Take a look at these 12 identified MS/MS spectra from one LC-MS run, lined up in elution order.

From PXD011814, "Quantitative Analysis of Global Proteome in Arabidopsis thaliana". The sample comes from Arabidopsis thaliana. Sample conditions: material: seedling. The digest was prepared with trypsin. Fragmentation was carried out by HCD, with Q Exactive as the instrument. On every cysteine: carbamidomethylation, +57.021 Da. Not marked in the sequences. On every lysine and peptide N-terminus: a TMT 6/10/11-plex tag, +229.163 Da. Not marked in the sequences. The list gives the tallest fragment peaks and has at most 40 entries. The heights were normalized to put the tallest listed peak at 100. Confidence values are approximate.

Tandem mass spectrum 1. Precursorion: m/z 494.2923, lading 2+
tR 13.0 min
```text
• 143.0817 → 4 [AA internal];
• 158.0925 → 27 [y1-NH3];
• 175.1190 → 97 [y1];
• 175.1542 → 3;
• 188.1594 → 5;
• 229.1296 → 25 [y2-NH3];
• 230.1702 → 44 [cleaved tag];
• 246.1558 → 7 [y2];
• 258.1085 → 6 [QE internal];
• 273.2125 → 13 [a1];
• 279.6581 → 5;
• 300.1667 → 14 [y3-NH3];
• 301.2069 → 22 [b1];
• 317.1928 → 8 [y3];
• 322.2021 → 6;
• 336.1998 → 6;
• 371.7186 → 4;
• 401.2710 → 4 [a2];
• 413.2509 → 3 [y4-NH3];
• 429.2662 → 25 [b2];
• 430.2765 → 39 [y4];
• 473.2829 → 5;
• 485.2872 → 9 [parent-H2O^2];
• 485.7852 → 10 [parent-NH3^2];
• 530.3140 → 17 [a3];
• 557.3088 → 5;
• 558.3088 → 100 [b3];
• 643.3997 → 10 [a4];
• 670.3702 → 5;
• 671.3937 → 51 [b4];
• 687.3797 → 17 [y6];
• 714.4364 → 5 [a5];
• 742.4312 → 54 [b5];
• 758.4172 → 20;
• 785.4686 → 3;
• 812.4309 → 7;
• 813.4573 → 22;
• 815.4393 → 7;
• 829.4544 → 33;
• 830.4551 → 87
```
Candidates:
#1 AQEIAAR	0.99
Chemical formula: C39[13C]4H75N12[15N]O13
Theoretical neutral mass: 986.5712 Da
Residues the ladder does not order: none

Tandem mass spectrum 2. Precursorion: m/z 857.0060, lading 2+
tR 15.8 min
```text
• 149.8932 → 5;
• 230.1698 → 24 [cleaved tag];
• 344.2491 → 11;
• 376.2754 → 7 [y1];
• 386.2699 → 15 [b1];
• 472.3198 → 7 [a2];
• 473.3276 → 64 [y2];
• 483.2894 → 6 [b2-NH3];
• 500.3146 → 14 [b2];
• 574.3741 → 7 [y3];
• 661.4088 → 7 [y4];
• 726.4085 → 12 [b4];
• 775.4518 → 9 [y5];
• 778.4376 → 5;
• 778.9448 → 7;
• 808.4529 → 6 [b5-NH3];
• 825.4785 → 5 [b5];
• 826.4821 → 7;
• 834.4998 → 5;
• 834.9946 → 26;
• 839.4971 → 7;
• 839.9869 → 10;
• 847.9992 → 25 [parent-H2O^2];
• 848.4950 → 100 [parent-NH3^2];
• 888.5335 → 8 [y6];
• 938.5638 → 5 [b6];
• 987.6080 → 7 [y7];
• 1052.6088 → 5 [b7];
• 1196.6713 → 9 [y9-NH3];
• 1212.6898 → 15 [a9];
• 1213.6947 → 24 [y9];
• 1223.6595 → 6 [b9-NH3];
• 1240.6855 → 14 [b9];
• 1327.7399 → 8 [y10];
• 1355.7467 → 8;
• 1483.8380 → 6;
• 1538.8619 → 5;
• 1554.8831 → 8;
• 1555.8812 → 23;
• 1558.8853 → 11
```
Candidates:
#1 RNPEVLNSTPK	0.99
Chemical formula: C69[13C]8H131N19[15N]2O22
Theoretical neutral mass: 1711.9987 Da
Residues the ladder does not order: P3-E4

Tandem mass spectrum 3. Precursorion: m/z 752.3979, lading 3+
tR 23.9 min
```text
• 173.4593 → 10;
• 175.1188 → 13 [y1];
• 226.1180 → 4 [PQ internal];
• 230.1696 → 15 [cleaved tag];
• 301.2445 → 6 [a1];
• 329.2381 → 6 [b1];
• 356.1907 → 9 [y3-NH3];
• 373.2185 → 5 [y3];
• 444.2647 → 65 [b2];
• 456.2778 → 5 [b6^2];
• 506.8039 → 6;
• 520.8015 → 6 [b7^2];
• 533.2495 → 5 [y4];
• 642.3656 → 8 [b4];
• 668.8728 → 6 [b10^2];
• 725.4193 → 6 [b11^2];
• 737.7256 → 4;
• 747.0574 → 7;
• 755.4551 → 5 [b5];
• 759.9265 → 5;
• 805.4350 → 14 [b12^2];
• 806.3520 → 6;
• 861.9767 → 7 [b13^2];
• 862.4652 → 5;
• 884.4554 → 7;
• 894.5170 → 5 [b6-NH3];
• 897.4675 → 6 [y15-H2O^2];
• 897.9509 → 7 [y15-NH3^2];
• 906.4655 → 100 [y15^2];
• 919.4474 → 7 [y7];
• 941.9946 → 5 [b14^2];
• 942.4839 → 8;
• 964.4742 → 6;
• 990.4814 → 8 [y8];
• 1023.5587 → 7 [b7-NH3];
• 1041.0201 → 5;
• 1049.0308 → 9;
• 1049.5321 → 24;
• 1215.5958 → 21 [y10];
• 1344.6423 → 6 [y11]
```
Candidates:
#1 VDPTLREPQALCICPTR	0.99
Chemical formula: C93[13C]4H164N27[15N]O29S2
Theoretical neutral mass: 2254.1765 Da
Residues the ladder does not order: P3-T4, P8-Q9, P15-T16

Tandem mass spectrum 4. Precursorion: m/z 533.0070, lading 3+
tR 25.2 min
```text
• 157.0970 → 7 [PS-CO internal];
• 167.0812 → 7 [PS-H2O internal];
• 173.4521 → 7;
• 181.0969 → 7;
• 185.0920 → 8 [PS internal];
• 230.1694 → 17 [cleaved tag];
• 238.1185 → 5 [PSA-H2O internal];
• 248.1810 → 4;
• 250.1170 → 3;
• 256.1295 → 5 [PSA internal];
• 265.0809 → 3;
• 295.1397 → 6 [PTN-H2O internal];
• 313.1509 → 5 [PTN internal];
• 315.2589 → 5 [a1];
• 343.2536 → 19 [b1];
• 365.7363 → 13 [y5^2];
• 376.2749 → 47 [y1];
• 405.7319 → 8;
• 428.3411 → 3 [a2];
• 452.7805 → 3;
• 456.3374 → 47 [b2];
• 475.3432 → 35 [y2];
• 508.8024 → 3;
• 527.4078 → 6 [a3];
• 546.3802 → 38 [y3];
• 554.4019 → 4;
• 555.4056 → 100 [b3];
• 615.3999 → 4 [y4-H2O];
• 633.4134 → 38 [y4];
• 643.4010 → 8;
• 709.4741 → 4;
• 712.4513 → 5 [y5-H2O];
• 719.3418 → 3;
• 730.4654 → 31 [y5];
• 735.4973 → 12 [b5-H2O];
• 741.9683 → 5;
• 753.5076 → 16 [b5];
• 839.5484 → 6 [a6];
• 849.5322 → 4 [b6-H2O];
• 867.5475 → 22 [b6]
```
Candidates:
#1 IIVPTNPSAVK	0.99
Chemical formula: C68[13C]8H131N15[15N]2O19
Theoretical neutral mass: 1596.0016 Da
Residues the ladder does not order: P4-T5

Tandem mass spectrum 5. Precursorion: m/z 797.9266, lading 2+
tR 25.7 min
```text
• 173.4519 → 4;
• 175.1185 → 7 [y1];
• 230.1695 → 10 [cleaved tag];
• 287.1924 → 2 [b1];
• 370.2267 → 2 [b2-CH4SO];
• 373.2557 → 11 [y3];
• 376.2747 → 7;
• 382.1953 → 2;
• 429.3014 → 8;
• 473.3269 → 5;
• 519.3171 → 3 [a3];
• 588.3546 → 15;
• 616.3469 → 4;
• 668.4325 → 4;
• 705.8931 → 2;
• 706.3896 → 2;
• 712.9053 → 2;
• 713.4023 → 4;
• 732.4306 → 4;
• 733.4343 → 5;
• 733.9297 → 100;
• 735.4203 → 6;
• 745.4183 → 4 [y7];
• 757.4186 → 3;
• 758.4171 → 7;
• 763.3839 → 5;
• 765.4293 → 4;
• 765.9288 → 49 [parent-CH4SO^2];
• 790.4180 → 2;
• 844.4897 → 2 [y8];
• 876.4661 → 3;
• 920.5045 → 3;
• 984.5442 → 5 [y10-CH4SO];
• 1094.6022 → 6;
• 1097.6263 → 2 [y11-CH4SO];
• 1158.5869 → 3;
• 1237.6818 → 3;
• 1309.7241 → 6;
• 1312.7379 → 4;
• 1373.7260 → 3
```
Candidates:
#1 GM[Oxidation]IGM[Oxidation]VSIGDVVR	0.90
Chemical formula: C64[13C]4H120N17[15N]O21S2
Theoretical neutral mass: 1593.8421 Da
Residues the ladder does not order: M2-M5, S7-D10

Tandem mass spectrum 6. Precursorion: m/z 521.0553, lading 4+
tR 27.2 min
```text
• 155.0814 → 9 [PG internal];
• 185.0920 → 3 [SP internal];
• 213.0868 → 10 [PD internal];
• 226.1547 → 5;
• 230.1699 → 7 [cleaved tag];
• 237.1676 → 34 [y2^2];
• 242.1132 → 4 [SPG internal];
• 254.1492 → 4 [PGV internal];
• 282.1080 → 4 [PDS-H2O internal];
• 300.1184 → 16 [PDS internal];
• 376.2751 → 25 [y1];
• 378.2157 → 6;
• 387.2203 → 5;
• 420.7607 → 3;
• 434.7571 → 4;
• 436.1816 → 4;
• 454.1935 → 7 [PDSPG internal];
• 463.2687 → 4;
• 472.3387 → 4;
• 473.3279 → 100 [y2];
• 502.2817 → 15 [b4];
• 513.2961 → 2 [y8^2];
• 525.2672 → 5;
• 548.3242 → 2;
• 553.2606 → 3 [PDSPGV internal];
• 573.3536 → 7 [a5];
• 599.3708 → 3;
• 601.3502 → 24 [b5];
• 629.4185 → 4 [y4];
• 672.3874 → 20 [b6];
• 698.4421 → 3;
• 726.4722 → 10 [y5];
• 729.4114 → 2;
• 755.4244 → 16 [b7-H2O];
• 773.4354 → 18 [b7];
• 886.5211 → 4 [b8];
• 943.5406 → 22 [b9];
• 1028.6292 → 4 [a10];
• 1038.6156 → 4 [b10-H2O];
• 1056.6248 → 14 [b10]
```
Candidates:
#1 AGSGVATLGLPDSPGVPK	0.99
Chemical formula: C87[13C]8H159N21[15N]2O28
Theoretical neutral mass: 2080.1934 Da
Residues the ladder does not order: A1-G4, P11-S13, G15-V16

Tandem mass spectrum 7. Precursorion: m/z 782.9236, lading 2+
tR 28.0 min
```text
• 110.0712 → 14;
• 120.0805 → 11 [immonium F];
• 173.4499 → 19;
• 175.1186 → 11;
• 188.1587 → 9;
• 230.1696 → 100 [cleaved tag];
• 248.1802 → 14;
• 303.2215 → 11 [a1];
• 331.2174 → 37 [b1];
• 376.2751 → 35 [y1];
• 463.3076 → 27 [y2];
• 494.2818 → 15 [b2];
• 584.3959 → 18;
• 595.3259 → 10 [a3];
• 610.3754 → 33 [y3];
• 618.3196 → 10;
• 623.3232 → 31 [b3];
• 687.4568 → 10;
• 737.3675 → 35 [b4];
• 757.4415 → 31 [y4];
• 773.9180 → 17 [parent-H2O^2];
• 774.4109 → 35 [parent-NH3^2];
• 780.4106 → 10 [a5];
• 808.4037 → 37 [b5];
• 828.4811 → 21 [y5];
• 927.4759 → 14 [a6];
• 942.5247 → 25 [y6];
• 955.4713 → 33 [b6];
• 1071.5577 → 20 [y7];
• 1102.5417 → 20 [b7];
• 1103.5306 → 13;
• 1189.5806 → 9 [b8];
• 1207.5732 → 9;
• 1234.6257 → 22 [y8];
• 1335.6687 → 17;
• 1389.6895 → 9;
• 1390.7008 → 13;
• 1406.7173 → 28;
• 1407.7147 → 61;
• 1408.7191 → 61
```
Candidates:
#1 TYENAFFSK	0.99
Chemical formula: C68[13C]8H111N13[15N]2O20
Theoretical neutral mass: 1563.8339 Da
Residues the ladder does not order: none

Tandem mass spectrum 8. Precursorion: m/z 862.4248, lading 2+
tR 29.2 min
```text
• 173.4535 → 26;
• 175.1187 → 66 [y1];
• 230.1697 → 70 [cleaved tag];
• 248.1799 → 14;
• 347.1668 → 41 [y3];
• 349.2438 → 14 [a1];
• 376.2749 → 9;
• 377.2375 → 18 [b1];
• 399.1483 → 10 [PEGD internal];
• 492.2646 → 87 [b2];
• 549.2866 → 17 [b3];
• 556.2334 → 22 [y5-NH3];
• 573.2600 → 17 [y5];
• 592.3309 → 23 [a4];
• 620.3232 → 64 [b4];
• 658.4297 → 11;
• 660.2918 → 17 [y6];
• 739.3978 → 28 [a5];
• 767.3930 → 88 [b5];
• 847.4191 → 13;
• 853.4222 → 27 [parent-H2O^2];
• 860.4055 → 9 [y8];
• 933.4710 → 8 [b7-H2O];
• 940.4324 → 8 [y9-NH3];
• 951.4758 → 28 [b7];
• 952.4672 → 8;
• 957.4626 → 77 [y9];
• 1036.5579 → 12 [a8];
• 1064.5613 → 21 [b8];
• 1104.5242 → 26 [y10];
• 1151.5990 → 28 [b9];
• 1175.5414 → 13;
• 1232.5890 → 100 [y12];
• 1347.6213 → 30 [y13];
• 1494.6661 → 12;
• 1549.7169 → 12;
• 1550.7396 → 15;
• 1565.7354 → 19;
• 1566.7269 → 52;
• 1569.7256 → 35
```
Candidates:
#1 FDGAFPSISPEGDR	0.99
Chemical formula: C74[13C]4H115N18[15N]O25
Theoretical neutral mass: 1722.8416 Da
Residues the ladder does not order: P10-E11, G12-D13

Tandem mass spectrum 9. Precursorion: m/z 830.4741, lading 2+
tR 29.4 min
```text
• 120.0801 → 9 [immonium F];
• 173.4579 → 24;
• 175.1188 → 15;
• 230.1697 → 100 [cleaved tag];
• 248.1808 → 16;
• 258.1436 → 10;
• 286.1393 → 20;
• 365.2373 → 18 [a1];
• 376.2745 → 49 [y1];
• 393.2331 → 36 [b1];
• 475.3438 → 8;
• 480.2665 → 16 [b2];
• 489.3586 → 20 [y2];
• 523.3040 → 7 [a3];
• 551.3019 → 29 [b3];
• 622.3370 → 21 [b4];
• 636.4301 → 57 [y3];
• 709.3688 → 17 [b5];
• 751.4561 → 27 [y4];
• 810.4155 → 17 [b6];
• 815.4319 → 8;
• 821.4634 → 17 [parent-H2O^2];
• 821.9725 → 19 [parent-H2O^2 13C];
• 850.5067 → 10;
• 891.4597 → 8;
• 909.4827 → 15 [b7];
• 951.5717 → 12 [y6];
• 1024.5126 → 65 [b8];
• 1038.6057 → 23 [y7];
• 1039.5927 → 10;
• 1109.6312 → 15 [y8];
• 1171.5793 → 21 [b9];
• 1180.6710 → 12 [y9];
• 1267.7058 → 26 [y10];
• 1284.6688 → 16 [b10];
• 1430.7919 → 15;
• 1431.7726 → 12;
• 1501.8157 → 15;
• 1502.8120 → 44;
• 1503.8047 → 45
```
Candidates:
#1 YSAASTVDFLK	0.99
Chemical formula: C71[13C]8H124N14[15N]2O22
Theoretical neutral mass: 1658.9285 Da
Residues the ladder does not order: none

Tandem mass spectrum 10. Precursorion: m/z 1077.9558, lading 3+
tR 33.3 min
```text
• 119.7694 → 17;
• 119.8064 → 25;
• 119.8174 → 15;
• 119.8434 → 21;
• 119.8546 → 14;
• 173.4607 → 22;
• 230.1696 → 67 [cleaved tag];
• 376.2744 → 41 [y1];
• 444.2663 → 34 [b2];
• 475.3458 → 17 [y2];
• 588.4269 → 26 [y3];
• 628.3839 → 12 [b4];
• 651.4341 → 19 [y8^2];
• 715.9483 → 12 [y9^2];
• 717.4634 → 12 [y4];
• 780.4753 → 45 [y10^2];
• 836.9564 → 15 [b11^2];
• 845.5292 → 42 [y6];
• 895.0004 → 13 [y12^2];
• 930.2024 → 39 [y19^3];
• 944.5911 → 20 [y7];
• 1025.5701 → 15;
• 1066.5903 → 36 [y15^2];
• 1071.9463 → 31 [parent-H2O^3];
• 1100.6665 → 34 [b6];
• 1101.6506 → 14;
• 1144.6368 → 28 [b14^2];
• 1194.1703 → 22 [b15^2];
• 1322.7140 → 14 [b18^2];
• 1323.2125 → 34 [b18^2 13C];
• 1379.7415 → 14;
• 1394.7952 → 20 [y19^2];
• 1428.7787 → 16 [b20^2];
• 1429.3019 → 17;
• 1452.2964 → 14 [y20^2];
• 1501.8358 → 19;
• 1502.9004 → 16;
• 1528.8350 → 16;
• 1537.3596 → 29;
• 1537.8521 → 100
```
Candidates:
#1 VDAIKDTLENDEEKVGAEIVK	0.99
Chemical formula: C131[13C]16H247N29[15N]4O46
Theoretical neutral mass: 3230.8421 Da
Residues the ladder does not order: A3-I4, K5-D6, T7-E9, N10-D11, G16-A17

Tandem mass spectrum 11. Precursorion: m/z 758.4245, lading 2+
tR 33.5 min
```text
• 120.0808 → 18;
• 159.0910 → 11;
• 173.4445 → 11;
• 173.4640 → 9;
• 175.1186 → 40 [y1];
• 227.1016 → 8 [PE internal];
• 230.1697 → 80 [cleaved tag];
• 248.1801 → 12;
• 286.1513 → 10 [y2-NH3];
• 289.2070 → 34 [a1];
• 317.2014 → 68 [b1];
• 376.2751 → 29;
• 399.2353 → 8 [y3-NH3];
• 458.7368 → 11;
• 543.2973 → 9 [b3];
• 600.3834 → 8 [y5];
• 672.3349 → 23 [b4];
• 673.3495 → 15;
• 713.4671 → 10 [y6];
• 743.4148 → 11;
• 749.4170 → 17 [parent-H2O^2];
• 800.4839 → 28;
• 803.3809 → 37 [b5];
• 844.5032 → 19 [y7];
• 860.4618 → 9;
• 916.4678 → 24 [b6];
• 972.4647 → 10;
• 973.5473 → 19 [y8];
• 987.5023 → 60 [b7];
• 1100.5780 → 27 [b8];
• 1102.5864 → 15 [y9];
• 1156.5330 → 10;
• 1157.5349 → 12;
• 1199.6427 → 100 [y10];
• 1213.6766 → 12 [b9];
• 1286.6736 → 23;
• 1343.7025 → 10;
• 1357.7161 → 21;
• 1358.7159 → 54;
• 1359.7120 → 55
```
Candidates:
#1 SPEEMLAILQR	0.99
Chemical formula: C63[13C]4H115N16[15N]O20S
Theoretical neutral mass: 1514.8330 Da
Residues the ladder does not order: none

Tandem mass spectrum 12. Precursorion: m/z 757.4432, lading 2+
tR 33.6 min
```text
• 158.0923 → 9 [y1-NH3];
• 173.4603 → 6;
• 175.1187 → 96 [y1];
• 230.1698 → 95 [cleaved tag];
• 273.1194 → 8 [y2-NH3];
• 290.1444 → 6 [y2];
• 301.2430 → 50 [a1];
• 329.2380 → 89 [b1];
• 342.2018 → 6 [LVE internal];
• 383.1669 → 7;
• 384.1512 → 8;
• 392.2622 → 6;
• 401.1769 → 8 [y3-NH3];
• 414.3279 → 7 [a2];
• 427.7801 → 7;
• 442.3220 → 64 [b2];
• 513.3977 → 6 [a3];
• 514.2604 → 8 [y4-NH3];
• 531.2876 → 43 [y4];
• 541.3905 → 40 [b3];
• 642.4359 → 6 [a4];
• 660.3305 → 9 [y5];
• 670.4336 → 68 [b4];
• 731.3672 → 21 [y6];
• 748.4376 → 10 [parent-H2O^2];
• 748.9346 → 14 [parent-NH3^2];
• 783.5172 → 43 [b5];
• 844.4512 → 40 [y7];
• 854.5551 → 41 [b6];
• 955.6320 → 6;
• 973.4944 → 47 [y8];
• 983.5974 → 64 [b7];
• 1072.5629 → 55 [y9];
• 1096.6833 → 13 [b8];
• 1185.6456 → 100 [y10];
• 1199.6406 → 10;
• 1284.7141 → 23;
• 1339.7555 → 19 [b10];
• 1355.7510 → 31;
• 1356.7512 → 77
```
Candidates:
#1 VLVELAELQDR	0.99
Chemical formula: C64[13C]4H117N16[15N]O21
Theoretical neutral mass: 1512.8714 Da
Residues the ladder does not order: none